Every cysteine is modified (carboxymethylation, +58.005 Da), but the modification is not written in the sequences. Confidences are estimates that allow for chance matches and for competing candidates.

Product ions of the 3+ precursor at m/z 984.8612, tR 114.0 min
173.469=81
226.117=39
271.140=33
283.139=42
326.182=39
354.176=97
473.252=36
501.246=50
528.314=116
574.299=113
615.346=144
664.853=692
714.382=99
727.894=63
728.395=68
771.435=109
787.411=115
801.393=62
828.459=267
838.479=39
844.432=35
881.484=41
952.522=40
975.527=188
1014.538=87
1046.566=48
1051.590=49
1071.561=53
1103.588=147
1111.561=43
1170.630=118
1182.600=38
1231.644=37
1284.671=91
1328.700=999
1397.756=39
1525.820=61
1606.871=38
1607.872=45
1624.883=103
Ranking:
#1 AAQFGVGGVGGLGVGGLGAVPGAGAFGGVSPAAAAK [firm]
Elemental formula: C132H210N38O39
Explained intensity: 87%
Backbone bonds with an ion: 19 of 35
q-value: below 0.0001
Measured neutral mass: 2951.562 Da
Fragment matches:
m/z 226.117: int(PGA)
m/z 271.140: b3
m/z 283.139: int(PGAG)
m/z 354.176: int(PGAGA)
m/z 501.246: int(PGAGAF)
m/z 528.314: y6
m/z 574.299: b6
m/z 615.346: y7
m/z 664.853: y16 2+
m/z 714.382: y17 2+
m/z 771.435: y9
m/z 787.411: b9
m/z 828.459: y10
m/z 844.432: b10
m/z 975.527: y11
m/z 1014.538: b12
m/z 1046.566: y12
m/z 1071.561: b13
m/z 1103.588: y13
m/z 1170.630: b14
m/z 1231.644: y15
m/z 1284.671: b16
m/z 1328.700: y16
m/z 1397.756: b17
m/z 1525.820: b19
m/z 1606.871: b20-H2O
m/z 1607.872: b20-H2O isotope
m/z 1624.883: b20

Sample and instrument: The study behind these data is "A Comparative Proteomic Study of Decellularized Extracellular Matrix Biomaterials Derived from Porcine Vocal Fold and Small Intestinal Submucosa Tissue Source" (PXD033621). Organism(s): Sus scrofa. Vocal fold dECM made by NaCl lysis, nuclease and isopropanol washes, then cryomilling. Lysates run as a single stacking gel band, reduced with DTT, alkylated with iodoacetic acid, trypsin digested. Nano-LC C18 3 h gradient, Orbitrap Fusion, HCD top speed. Experimental condition: material: vocal fold; treatment: native (not decellularized). Digestion was done with trypsin. The instrument was Orbitrap Fusion.